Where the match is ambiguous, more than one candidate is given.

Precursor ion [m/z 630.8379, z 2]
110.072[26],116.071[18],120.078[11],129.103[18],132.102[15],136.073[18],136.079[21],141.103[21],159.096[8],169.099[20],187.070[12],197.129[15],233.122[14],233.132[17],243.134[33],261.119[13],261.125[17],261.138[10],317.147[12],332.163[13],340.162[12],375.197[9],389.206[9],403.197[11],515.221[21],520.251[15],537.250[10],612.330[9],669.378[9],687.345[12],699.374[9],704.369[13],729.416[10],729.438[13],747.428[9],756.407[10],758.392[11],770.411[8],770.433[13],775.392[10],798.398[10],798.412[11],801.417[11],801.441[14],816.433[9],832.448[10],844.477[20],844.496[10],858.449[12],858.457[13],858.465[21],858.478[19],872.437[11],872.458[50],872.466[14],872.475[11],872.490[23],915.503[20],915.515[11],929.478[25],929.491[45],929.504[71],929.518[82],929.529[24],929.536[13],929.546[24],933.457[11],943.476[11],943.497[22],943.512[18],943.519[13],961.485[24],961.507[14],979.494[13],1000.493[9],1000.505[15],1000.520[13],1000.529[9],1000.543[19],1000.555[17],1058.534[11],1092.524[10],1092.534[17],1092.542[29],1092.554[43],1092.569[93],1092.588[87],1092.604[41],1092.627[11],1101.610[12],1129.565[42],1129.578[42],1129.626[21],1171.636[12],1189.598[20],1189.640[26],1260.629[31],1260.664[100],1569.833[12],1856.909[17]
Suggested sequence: APYAERLAAGEL (prob. 99%)
Chemical formula: C56H89N15O18; Precursor error: +8.1 ppm; Backbone bonds with an ion: 10 of 11; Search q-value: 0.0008; Order not fixed by the main ion series: R6-L7
Peak identities:
1260.664,precursor
1092.569,y10
929.504,y9
1129.565,b11
243.134,y2-18
1189.640,y11
943.497,b9
141.103,a2
858.465,y8
169.099,b2
844.477,a8
915.503,a9
136.073,Y immonium
132.102,y1
520.251,YAER internal
872.466,b8
1000.520,b10
332.163,b3
1171.636,y11-18
403.197,b4
801.417,b7
729.416,y7
261.138,y2
389.206,y4
375.197,a4

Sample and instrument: Species: Homo sapiens. HLA-DQ-bound peptides were purified with an HLA-DQ-specific antibody from 16 HLA-homozygous B lymphoblastoid cell lines covering 14 frequent HLA-DQ molecules. The data were used to train and evaluate a peptide presentation predictor and to test whether trans-only HLA-DQ alpha/beta variants contribute to the HLA-DQ immunopeptidome. Each cell line's eluate was fractionated by reversed-phase HPLC, and each fraction was run separately. Sample conditions: run type: fraction series; strain: IHW09100; material: HLA-homozygous B lymphoblastoid cells; medium: RPMI with 15% fetal bovine serum and sodium pyruvate; extract: HLA-DQ-bound peptides (SPVL3 antibody affinity eluate); fraction: RP-HPLC fraction 21. The peptides were analyzed without enzymatic digestion. Recorded on TripleTOF 5600.